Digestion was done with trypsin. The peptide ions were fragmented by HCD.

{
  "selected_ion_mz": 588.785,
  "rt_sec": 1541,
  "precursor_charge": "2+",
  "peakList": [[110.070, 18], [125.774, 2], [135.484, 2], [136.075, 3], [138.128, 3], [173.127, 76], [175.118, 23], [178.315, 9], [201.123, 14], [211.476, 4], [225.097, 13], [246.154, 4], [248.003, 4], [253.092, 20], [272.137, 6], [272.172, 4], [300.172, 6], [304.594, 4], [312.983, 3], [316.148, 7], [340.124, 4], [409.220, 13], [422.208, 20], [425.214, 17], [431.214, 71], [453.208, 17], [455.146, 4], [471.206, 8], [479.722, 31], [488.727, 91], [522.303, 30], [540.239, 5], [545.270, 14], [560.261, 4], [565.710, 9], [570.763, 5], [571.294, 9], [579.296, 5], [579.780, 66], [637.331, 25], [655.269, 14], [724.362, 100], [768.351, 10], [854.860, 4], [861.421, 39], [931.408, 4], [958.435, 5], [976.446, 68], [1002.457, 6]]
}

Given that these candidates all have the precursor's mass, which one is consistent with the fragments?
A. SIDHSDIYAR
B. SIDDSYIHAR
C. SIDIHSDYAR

(A)

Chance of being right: 99%
Annotation:
110.07,H immonium
136.08,Y immonium
173.13,a2
175.12,y1
201.12,b2
225.10,internal HS
246.15,y2
253.09,internal DH
316.15,b3
340.12,internal DHS
409.22,y3
422.21,y7-H2O 2+
425.21,a4
431.21,y7 2+
453.21,b4
479.72,y8-H2O 2+
488.73,y8 2+
522.30,y4
540.24,b5
545.27,y9 2+
579.78,precursor-H2O 2+
637.33,y5
655.27,b6
724.36,y6
768.35,b7
861.42,y7
931.41,b8
958.44,y8-H2O
976.45,y8
1002.46,b9